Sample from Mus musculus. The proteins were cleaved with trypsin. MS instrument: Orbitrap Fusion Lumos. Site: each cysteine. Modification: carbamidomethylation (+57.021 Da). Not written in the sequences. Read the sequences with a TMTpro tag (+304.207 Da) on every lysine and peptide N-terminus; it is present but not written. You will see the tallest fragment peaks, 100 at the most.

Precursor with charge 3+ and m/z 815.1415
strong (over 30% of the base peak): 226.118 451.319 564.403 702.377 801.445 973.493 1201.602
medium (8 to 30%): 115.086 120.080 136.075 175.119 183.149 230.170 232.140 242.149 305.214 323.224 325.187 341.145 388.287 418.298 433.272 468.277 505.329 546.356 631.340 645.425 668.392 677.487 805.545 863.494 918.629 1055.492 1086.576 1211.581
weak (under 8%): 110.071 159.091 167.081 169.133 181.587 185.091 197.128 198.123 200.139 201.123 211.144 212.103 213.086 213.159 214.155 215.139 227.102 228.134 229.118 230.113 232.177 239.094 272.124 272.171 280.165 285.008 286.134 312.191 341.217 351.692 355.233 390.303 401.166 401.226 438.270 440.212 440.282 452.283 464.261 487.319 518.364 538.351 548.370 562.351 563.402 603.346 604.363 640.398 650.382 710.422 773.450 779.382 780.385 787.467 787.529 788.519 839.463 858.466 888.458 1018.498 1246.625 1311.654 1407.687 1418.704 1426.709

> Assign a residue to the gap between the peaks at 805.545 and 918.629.
They sit 113.084 apart, and that matches leucine or isoleucine (L/I) (residue mass 113.084).

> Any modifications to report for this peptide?
No.

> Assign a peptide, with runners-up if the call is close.
YYAVGDIDPQVIQLLK
Confidence: 0.99

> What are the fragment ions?
imm Y = 136.075, DP-28 internal = 185.091, PQ-28 internal = 198.123, QV-28 internal = 200.139, DI-28 internal = 201.123, DP internal = 213.086, VI internal = 213.159, IQ-28 internal = 214.155, PQ internal = 226.118, QV internal = 228.134, DI internal = 229.118, IQ internal = 242.149, VGD internal = 272.124, cleaved tag = 305.214, PQV internal = 325.187, DPQ internal = 341.145, QVI internal = 341.217, IQL internal = 355.233, GDID internal = 401.166, PQVI internal = 438.270, DPQV internal = 440.212, a1 = 440.282, y1 = 451.319, b1 = 468.277, y2 = 564.403, a2 = 603.346, b2 = 631.340, y3 = 677.487, b3 = 702.377, a4 = 773.450, y4-18 = 787.529, y4-17 = 788.519, b4 = 801.445, y4 = 805.545, b5 = 858.466, y5 = 918.629, b6 = 973.493, b7 = 1086.576, b8 = 1201.602, b10 = 1426.709

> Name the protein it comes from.
PAX-interacting protein 1 (Paxip1, Q6NZQ4), residues 18 to 33.

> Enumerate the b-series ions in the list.
b1, b2, b3, b4, b5, b6, b7, b8 and b10.

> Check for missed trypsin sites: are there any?
The peptide contains none.